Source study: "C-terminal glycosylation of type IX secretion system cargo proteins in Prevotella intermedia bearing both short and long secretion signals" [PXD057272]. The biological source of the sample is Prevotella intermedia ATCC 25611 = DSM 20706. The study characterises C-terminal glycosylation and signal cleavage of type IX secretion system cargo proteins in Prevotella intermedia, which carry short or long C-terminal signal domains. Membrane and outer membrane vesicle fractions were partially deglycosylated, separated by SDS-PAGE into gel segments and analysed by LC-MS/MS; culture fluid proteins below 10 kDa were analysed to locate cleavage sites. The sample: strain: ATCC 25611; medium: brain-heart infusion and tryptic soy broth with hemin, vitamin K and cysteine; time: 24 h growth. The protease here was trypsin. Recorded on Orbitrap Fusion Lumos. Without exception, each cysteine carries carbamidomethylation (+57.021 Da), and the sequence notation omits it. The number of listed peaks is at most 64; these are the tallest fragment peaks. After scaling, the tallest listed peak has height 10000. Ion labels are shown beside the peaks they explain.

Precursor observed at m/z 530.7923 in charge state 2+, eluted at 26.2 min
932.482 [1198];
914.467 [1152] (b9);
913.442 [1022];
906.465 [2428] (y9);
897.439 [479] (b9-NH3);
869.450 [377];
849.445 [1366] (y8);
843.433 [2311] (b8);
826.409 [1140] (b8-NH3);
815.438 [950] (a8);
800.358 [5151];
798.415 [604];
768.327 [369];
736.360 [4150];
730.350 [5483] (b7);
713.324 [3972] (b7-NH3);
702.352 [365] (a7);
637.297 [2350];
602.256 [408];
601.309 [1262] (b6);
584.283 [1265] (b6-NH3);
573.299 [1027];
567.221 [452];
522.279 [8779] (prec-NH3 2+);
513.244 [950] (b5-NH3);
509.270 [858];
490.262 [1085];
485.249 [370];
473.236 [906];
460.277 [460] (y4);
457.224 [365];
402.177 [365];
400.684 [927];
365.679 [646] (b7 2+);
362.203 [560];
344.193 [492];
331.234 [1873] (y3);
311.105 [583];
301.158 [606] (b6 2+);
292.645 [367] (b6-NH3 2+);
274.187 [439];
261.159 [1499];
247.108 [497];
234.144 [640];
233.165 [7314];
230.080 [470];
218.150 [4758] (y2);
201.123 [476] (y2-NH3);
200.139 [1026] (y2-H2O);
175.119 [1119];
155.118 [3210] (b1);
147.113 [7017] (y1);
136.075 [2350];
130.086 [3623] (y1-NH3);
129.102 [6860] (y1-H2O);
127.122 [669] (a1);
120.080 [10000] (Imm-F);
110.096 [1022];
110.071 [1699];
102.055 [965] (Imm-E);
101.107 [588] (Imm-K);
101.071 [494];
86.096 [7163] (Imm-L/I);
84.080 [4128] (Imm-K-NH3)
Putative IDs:
1. (+26.02)-KGGNFAELAK (confidence 90%)
Modified residues: an acetaldehyde adduct on the N-terminus
Theoretical neutral mass: 1059.5713 Da
Precursor mass error: -1.2 ppm
Matched intensity: 68%
Precursor neutral mass: 1059.570 Da
Residues the ladder does not order: G3-A6